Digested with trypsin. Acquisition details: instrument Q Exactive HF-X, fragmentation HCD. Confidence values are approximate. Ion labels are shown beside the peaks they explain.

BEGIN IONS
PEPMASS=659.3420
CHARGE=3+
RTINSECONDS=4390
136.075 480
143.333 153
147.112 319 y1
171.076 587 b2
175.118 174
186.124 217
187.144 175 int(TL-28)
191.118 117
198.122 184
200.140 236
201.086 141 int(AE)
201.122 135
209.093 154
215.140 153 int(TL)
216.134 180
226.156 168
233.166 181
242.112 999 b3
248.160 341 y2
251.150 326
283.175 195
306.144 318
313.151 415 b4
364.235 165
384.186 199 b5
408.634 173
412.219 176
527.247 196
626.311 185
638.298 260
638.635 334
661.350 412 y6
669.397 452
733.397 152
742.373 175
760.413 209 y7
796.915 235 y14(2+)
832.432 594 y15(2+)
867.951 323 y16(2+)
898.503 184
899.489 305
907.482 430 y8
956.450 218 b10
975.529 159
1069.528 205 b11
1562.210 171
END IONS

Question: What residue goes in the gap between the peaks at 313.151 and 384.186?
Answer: gap=71.035; residue=alanine (A); residue mass=71.037

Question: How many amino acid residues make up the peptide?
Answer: The peptide is 19 residues long.

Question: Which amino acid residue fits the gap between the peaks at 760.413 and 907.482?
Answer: Gap of 147.069 observed, consistent with residue mass 147.068 for phenylalanine (F).

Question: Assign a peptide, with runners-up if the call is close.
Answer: (ac)-GAAAAEADRTLFVGNLETK
How sure: firm, 99%
Close rivals: n/a

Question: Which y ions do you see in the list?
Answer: y1, y2, y6, y7, y8, y14, y15 and y16.

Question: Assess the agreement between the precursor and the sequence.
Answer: Calculated m/z: 659.3410; error: +1.6 ppm.

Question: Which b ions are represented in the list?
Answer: b2, b3, b4, b5, b10 and b11.

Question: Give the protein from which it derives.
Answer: RNA-binding protein 7 (Rbm7, Q9CQT2), residues 2 to 20.